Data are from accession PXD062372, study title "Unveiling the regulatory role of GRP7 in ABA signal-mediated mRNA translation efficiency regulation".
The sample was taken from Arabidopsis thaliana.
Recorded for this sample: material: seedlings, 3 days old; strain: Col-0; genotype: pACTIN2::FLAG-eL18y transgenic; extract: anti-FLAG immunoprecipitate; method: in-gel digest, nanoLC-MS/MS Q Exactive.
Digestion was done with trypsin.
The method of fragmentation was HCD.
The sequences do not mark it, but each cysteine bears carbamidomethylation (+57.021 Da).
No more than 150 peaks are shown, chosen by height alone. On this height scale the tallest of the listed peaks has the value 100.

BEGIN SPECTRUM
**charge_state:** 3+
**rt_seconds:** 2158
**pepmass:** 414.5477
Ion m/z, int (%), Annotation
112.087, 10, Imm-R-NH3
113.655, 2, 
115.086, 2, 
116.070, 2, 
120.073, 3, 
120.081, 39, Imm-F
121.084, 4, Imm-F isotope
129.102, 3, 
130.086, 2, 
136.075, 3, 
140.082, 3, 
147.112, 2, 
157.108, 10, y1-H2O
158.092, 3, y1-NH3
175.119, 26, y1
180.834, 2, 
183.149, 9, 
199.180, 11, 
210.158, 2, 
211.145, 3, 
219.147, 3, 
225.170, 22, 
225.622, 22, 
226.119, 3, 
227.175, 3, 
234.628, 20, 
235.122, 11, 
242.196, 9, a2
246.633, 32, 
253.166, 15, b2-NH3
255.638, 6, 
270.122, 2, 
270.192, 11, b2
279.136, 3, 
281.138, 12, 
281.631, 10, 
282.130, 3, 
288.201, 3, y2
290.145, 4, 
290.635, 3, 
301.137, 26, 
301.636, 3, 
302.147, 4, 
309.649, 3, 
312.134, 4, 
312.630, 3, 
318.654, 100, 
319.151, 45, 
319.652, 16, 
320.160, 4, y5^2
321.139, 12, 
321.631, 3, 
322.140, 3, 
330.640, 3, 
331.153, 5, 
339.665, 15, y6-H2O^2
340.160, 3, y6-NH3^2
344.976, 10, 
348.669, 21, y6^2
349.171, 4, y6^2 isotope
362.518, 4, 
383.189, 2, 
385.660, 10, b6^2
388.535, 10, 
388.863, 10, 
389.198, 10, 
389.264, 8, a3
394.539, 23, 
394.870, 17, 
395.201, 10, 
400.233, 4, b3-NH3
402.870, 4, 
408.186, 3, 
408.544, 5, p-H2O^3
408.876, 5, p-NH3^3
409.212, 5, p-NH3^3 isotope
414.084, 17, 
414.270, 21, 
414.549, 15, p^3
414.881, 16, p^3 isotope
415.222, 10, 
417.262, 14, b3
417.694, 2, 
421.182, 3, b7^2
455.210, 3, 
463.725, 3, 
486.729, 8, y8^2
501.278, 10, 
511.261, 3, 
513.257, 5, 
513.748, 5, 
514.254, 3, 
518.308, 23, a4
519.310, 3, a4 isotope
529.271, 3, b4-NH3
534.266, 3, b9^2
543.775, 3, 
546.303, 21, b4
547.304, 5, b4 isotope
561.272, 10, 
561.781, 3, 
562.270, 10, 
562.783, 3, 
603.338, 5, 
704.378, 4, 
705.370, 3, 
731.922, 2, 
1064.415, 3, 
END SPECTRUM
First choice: RIFEGEALLR, carrying a calcium ion in place of two protons (+37.947 Da) at an undetermined site (0.90)
Measured neutral mass: 1240.621 Da